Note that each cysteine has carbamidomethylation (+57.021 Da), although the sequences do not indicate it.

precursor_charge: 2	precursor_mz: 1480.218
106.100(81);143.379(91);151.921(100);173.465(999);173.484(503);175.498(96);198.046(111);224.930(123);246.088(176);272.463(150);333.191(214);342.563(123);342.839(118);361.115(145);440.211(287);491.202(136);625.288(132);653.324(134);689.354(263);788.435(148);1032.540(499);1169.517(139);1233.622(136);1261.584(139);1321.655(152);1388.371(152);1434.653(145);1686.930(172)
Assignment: NMDPLNDNVTALLNNSSNPFVQDLWK (0.90)
Bond coverage: 7 of 25; Protein's organism: Labeo rohita
Marked peaks: 246.09 b2, 333.19 y2, 361.12 b3, 440.21 DPLN internal, 653.32 PLNDNV internal, 689.35 y5, 788.44 y6, 1032.54 y8, 1233.62 y10

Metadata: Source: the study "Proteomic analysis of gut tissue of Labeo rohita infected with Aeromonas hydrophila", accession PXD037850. The sample material stems from Labeo rohita. Conditions of this sample: material: intestine tissue; treatment: vehicle (PBS injection); time: 48 hours post infection. The peptides result from digestion with trypsin. Fragmentation: HCD; instrument: Orbitrap Fusion.